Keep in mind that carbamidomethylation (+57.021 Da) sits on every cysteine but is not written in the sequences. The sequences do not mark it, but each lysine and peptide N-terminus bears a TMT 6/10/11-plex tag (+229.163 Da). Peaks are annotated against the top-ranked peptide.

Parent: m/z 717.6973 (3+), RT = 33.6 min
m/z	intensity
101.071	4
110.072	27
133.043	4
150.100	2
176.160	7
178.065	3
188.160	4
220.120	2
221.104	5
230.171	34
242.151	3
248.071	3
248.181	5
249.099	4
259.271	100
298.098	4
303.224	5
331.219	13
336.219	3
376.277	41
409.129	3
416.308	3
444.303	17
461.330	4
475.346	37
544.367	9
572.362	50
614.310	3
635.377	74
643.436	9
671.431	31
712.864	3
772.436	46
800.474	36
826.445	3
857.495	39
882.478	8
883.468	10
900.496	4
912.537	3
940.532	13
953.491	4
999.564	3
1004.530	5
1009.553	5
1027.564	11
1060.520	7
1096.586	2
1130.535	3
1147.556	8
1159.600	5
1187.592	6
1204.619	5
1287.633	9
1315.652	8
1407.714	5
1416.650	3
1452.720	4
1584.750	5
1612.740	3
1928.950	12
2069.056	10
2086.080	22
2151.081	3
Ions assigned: 376.277 y1 | 475.346 y2 | 635.377 y3 | 772.436 y4 | 900.496 y5 | 1060.520 y6 | 1147.556 y7 | 331.219 b1 | 444.303 b2 | 572.362 b3 | 671.431 b4 | 800.474 b5 | 857.495 b6 | 1004.530 b7 | 883.468 y5-NH3 | 1130.535 y7-NH3 | 940.532 b7-CH4SO | 1027.564 b8-CH4SO | 1187.592 b9-CH4SO | 1315.652 b10-CH4SO | 1452.720 b11-CH4SO | 1612.740 b12-CH4SO | 303.224 a1 | 416.308 a2 | 544.367 a3 | 643.436 a4 | 2151.081 precursor | 242.151 int(LQ) | 248.071 int(SC) | 298.098 int(HC) | 101.071 immonium Q | 110.072 immonium H | 133.043 immonium C(cam) | 230.171 tag ion
Rank 1: TLQVEGM(ox)SCQHCVK - confident
Modified residues: oxidation on M7
Formula: C83[13C]8H153N23[15N]2O28S3
Explained intensity: 70%
Measured neutral mass: 2150.070 Da
Order not shown by the fragments: none

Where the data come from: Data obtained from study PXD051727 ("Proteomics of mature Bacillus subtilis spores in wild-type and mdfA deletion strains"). The sample comes from Bacillus subtilis PY79. Recorded for this sample: strain: PY79; material: mature spores; extract: high pH reversed-phase peptide fraction; fraction: 4. Proteins were cut into peptides with trypsin. Mass spectrometer: Orbitrap Fusion.